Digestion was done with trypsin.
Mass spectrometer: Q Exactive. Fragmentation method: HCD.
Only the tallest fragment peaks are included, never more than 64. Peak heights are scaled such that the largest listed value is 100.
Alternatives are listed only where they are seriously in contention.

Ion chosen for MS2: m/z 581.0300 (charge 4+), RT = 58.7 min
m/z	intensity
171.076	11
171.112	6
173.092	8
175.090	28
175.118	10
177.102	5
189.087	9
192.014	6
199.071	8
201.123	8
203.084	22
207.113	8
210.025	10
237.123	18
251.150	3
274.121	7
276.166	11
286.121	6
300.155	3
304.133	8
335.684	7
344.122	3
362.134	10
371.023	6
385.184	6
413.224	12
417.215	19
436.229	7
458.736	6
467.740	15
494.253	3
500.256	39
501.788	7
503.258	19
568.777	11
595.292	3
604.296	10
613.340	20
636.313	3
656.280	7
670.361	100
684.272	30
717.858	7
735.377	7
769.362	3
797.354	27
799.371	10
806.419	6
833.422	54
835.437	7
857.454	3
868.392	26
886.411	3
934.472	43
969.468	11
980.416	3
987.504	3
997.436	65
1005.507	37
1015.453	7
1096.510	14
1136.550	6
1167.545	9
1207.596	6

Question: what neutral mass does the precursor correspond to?
2320.091 Da, from (m/z − 1.00728) × 4.

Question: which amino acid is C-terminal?
R = arginine.

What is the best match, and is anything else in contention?
ESYANHLAEVAMATYGLSHTR
Estimated confidence: 99%

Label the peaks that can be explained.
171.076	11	none
171.112	6	int VA
173.092	8	int AT
175.090	28	int AM-CO
175.118	10	y1
177.102	5	none
189.087	9	a2
192.014	6	none
199.071	8	b2-H2O
201.123	8	int LS
203.084	22	int AM
207.113	8	y3++
210.025	10	none
237.123	18	none
251.150	3	int HL
274.121	7	int AMA
276.166	11	y2
286.121	6	int MAT-H2O
300.155	3	int AEV
304.133	8	int MAT
335.684	7	y6++
344.122	3	none
362.134	10	b3-H2O
371.023	6	none
385.184	6	none
413.224	12	y3
417.215	19	y7++
436.229	7	int ANHL
458.736	6	y8-H2O++
467.740	15	y8++
494.253	3	y9-H2O++
500.256	39	y4
501.788	7	none
503.258	19	y9++
568.777	11	y10++
595.292	3	y11-H2O++
604.296	10	y11++
613.340	20	y5
636.313	3	none
656.280	7	none
670.361	100	y6
684.272	30	b6-H2O
717.858	7	none
735.377	7	none
769.362	3	none
797.354	27	b7-H2O
799.371	10	none
806.419	6	none
833.422	54	y7
835.437	7	none
857.454	3	none
868.392	26	b8-H2O
886.411	3	b8
934.472	43	y8
969.468	11	none
980.416	3	none
987.504	3	y9-H2O
997.436	65	b9-H2O
1005.507	37	y9
1015.453	7	b9
1096.510	14	none
1136.550	6	y10
1167.545	9	b11-H2O
1207.596	6	y11

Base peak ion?
At m/z 670.361 the ion is y6, which denotes the last 6 residues (GLSHTR), charge 1+.

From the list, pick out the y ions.
y1, y2, y3, y4, y5, y6, y7, y8, y9, y10 and y11.

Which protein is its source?
Pleiotropic ABC efflux transporter of multiple drugs (PDR5, P33302), residues 277 to 297.

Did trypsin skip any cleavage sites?
No missed cleavages.